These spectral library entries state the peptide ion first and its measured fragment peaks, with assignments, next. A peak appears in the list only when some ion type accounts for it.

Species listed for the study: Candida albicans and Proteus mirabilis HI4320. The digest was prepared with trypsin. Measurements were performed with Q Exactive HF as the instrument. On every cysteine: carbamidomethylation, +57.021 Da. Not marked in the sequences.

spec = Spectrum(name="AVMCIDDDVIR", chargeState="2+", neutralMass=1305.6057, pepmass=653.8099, peak_list=[
    (133.043,129,"C(cam) immonium"),
    (143.117,1000,"a2"),
    (158.092,71,"y1-NH3"),
    (171.112,410,"b2"),
    (175.119,653,"y1"),
    (264.083,105,"int(MC-CO)"),
    (271.176,92,"y2-NH3"),
    (288.202,96,"y2"),
    (292.077,238,"int(MC)"),
    (330.130,162,"int(DDV)"),
    (387.270,350,"y3"),
    (502.298,351,"y4"),
    (617.320,315,"y5"),
    (732.350,576,"y6"),
    (845.436,498,"y7"),
    (1005.464,446,"y8"),
    (1136.507,322,"y9")
])
How sure: near certain, 99%

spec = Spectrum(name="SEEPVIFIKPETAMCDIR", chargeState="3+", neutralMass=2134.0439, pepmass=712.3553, peak_list=[
    (120.081,302,"F immonium"),
    (133.044,62,"C(cam) immonium"),
    (158.092,68,"y1-NH3"),
    (175.119,358,"y1"),
    (189.087,803,"a2"),
    (217.082,763,"b2"),
    (288.203,1000,"y2"),
    (310.212,359,"int(PVI)"),
    (346.125,87,"b3"),
    (360.228,113,"int(VIF)"),
    (457.283,221,"int(PVIF)"),
    (694.301,75,"y5"),
    (765.338,67,"y6"),
    (866.389,117,"y7"),
    (995.430,76,"y8"),
    (1092.482,818,"y9"),
    (1220.577,148,"y10"),
    (1333.674,67,"y11")
])
How sure: near certain, 99%

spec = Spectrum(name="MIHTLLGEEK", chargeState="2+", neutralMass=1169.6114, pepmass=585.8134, peak_list=[
    (129.103,895,"y1-H2O"),
    (130.087,578,"y1-NH3"),
    (147.113,1000,"y1"),
    (217.137,699,"a2"),
    (258.145,409,"y2-H2O"),
    (276.156,325,"y2"),
    (352.200,130,"int(IHT)"),
    (364.180,179,"b3-H2O"),
    (382.191,329,"b3"),
    (387.189,117,"y3-H2O"),
    (454.750,84,"y8-H2O++"),
    (462.220,337,"y4"),
    (465.229,73,"b4-H2O"),
    (483.237,117,"b4"),
    (575.305,253,"y5"),
    (578.314,73,"b5-H2O"),
    (688.388,205,"y6"),
    (789.436,372,"y7"),
    (926.495,148,"y8")
])
How sure: near certain, 99%

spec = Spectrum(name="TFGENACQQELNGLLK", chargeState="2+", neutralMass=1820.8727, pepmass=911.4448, peak_list=[
    (120.081,280,"F immonium"),
    (129.102,287,"y1-H2O"),
    (130.086,216,"y1-NH3"),
    (133.043,86,"C(cam) immonium"),
    (147.113,301,"y1"),
    (221.128,1000,"a2"),
    (249.123,307,"b2"),
    (260.197,249,"y2"),
    (285.156,163,"int(LNG)"),
    (297.120,120,"int(ENA-H2O)"),
    (301.116,158,"int(GEN)"),
    (306.146,225,"b3"),
    (315.130,70,"int(ENA)"),
    (334.139,75,"int(FGE)"),
    (372.152,94,"int(GENA)"),
    (430.304,268,"y4"),
    (448.181,87,"int(FGEN)"),
    (532.202,90,"b5-NH3"),
    (544.343,225,"y5"),
    (603.245,77,"b6-NH3"),
    (657.423,163,"y6"),
    (786.468,138,"y7"),
    (897.508,79,"y8-NH3"),
    (914.530,136,"y8"),
    (1025.560,87,"y9-NH3"),
    (1042.585,81,"y9"),
    (1185.589,74,"y10-NH3"),
    (1202.629,165,"y10"),
    (1273.642,82,"y11")
])
How sure: near certain, 99%